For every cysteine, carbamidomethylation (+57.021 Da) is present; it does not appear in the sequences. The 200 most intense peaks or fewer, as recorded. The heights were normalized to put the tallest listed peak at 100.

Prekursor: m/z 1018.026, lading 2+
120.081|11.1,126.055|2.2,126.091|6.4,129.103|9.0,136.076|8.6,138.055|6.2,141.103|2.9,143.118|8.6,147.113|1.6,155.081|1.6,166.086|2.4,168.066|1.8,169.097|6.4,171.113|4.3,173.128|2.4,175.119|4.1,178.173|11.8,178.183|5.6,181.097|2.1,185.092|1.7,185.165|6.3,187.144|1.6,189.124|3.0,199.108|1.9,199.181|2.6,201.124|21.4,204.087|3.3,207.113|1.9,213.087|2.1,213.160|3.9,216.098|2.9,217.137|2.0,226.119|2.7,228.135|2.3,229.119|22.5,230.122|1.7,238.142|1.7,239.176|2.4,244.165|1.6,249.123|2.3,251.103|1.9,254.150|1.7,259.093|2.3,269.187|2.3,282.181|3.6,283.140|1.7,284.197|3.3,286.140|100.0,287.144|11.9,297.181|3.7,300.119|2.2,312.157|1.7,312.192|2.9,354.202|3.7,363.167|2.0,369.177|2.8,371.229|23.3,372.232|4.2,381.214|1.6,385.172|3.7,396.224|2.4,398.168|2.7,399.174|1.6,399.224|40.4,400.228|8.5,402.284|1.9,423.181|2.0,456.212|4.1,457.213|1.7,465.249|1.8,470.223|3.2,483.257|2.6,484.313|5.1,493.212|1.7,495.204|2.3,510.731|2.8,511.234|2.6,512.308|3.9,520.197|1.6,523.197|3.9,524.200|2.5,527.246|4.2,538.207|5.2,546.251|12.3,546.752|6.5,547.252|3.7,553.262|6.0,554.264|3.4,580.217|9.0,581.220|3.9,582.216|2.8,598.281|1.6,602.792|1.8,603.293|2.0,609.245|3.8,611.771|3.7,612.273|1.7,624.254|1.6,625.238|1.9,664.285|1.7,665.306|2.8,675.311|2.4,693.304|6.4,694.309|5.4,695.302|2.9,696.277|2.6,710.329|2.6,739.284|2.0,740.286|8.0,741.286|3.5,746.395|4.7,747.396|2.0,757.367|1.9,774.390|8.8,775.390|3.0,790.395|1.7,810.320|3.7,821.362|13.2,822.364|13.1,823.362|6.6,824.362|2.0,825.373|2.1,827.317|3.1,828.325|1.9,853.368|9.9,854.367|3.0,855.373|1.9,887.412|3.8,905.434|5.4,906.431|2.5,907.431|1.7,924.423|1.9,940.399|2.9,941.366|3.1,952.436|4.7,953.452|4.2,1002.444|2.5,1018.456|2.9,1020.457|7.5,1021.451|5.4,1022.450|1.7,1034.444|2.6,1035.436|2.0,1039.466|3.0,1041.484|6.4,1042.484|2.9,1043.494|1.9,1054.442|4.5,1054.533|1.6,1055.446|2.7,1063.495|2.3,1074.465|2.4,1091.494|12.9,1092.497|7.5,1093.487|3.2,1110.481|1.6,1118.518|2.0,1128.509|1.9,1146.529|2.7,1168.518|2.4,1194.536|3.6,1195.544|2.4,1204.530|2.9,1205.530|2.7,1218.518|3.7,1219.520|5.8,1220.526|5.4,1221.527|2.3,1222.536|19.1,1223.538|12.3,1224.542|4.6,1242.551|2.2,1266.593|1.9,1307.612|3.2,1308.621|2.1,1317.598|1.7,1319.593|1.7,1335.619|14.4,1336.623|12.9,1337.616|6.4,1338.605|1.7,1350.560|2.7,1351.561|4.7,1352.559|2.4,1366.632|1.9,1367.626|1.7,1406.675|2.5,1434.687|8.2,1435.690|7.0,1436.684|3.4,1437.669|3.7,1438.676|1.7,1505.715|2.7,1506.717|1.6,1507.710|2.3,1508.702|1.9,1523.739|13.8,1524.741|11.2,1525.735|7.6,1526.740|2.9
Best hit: DIGLIPAINSPGHMDAMLVA
Probability correct: 0.60
Assignments: 189.124 y2, 887.412 y8, 1041.484 y10, 1128.509 y11, 1242.551 y12, 1523.739 y15, 229.119 b2, 286.140 b3, 399.224 b4, 512.308 b5, 171.113 y2-H2O, 284.197 y3-H2O, 1505.715 y15-H2O, 381.214 b4-H2O, 201.124 a2, 371.229 a4, 484.313 a5, 282.181 int(IPA), 396.224 int(PAIN), 423.181 int(PGHM), 483.257 int(PAINS), 538.207 int(PGHMD), 609.245 int(PGHMDA), 230.122 b2 M+1, 287.144 b3 M+1, 372.232 a4 M+1, 400.228 b4 M+1, 1042.484 y10 M+1, 1043.494 y10 M+2, 1506.717 y15-H2O M+1, 1507.710 y15-H2O M+2, 1508.702 y15-H2O M+3, 1524.741 y15 M+1, 1525.735 y15 M+2, 1526.740 y15 M+3

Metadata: Proteins were digested with trypsin. The instrument was Orbitrap Fusion Lumos, and the fragmentation method was HCD.